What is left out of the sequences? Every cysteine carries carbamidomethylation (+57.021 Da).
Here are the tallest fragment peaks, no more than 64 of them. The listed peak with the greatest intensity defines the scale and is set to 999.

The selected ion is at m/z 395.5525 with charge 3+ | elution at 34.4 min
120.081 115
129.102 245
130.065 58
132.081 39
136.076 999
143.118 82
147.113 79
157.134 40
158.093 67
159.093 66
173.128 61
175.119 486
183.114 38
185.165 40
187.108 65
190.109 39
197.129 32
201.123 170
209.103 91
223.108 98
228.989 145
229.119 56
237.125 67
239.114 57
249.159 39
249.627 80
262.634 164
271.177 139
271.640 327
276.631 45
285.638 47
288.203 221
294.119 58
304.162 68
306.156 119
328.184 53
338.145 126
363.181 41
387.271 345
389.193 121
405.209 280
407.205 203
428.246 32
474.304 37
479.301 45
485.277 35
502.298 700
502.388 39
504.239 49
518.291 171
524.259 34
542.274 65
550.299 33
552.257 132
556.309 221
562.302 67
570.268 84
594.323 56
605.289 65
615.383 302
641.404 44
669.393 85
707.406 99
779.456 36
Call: PAHTYLDVIR (99%)
Chemical formula: C54H85N15O15; Calculated monoisotopic mass: 1183.6350 Da; Explained intensity: 56%; Cleavages seen: 7 of 9; Observed mass: 1183.636 Da
Labelled peaks:
y1: 175.119
y2: 288.203
y3: 387.271
y4: 502.298
y5: 615.383
b3: 306.156
b4: 407.205
b5: 570.268
b5++: 285.638
y1-NH3: 158.093
y2-NH3: 271.177
y4-NH3: 485.277
b4-H2O: 389.193
b5-H2O: 552.257
b5-H2O++: 276.631
a5: 542.274
internal LD-CO: 201.123
internal AH: 209.103
internal LD: 229.119
internal HT: 239.114
internal LDV: 328.184
imm. Y: 136.076

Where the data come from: Sample details: organism: Metallosphaera javensis and Candidatus Micrarchaeota ARM-1; material: whole cells; treatment: co-culture with symbiont ARM-1. The proteins had been digested by trypsin. The instrument was Orbitrap Exploris 480, and the fragmentation method was HCD.